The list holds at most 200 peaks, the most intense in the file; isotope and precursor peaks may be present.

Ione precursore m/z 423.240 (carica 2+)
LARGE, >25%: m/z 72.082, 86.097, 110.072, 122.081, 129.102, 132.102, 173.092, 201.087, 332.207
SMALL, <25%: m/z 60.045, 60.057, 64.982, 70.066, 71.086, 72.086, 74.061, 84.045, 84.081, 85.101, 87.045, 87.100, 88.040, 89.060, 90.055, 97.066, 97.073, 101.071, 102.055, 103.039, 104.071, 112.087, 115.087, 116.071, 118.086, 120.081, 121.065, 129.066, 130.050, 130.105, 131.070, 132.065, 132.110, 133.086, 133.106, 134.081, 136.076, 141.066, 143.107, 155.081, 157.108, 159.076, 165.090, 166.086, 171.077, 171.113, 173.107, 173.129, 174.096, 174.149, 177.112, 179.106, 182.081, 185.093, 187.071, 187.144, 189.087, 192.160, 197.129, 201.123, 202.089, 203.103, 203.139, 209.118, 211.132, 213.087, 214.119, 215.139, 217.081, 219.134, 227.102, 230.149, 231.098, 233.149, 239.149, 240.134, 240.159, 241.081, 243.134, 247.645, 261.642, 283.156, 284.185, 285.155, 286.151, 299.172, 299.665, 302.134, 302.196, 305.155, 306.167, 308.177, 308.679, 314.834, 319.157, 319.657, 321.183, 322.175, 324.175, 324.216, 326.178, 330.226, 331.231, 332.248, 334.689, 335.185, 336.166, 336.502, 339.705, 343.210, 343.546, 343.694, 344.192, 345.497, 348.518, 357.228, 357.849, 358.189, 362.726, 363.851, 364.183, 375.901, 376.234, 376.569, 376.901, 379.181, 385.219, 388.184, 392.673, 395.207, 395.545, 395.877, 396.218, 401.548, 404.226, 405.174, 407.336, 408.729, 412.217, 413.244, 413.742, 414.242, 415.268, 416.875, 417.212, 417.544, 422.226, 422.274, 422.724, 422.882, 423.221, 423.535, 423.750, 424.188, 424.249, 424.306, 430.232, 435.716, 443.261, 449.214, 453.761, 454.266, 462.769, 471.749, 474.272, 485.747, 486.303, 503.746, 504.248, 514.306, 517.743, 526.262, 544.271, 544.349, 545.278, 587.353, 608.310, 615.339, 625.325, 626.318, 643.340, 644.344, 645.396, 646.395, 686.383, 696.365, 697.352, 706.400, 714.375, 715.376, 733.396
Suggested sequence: AETKNVAL (prob. 0.98)
Mods: none
Theoretical neutral mass: 844.4654 Da
Explained intensity: 35%
Bonds covered: 6 of 7
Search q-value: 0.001
Taxon: Homo sapiens
Order not fixed by the main ion series: A1-E2
Identified fragments:
  132.102 y_1
  203.139 y_2
  544.349 y_5
  645.396 y_6
  201.087 b_2
  302.134 b_3
  430.232 b_4
  544.271 b_5
  643.340 b_6
  322.175 b_6(2+)
  714.375 b_7
  412.217 b_4-H2O
  526.262 b_5-H2O
  625.325 b_6-H2O
  626.318 b_6-NH3
  696.365 b_7-H2O
  697.352 b_7-NH3
  173.092 a_2
  686.383 a_7
  285.155 internal NVA
  344.192 internal TKN
  443.261 internal TKNV
  72.082 V immonium
  74.061 T immonium
  84.045 E-H2O immonium
  84.081 K-NH3 immonium
  86.097 L/I immonium
  102.055 E immonium
  87.100 L/I immonium 13C
  133.106 y_1 13C
  174.096 a_2 13C
  202.089 b_2 13C
  545.278 b_5 13C
  644.344 b_6 13C
  646.395 y_6 13C
  715.376 b_7 13C

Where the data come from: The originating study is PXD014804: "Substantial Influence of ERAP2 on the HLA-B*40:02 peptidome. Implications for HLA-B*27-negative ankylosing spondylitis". The sample derives from Homo sapiens. Experimental condition: strain: HMy2.C1R transfected with HLA-B*40:02; material: B lymphoblastoid cells; extract: HLA class I-bound peptides (W6/32 immunoaffinity, acid elution). These are peptides measured without any protease digest. Instrument used: Q Exactive. Fragmentation used: HCD.